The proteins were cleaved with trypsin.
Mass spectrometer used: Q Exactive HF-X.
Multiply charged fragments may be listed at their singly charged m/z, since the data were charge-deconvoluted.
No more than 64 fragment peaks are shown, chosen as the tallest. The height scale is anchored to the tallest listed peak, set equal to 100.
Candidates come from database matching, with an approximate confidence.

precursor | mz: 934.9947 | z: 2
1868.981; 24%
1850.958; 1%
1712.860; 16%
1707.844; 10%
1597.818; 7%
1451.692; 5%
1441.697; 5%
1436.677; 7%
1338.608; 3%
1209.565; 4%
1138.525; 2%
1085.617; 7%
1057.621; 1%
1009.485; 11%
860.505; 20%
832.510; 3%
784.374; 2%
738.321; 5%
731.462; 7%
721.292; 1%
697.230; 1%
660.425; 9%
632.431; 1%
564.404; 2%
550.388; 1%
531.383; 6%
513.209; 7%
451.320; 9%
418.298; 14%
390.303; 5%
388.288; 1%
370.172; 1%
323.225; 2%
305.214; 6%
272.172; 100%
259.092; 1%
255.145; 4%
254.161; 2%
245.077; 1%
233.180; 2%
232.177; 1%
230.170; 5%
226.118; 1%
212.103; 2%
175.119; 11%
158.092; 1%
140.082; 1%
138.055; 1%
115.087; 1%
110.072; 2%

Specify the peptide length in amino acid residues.
It contains 13 residues.

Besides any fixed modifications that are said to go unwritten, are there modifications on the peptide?
Yes, specifically a TMTpro tag on the N-terminus.

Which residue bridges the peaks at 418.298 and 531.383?
Between the peaks lies a gap of 113.085, matching leucine or isoleucine (L/I), for which the residue mass is 113.084.

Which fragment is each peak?
158.092 y1-NH3; 175.119 y1; 212.103 int. PN; 226.118 int. PQ; 254.161 y2-H2O; 255.145 y2-NH3; 272.172 y2; 305.214 cleaved tag; 370.172 y3-NH3; 390.303 a1; 418.298 b1; 513.209 int. PNWD; 531.383 b2; 632.431 a3; 660.425 b3; 731.462 b4; 738.321 int. PQPNWD; 784.374 y6; 832.510 a5; 860.505 b5; 1009.485 y8; 1057.621 a7; 1085.617 b7; 1138.525 y9; 1209.565 y10; 1338.608 y11; 1451.692 y12; 1597.818 b11; 1868.981 prec

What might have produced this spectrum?
(+304.21)-LLEAEPQPNWDPR (high, 99%)

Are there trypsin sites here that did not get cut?
There are none.

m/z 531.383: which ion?
m/z 531.383 is labelled b2, which refers to the first 2 residues (LL), charge 1+.

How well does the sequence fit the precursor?
Calculation gives m/z 934.9949, hence an error of -0.2 ppm.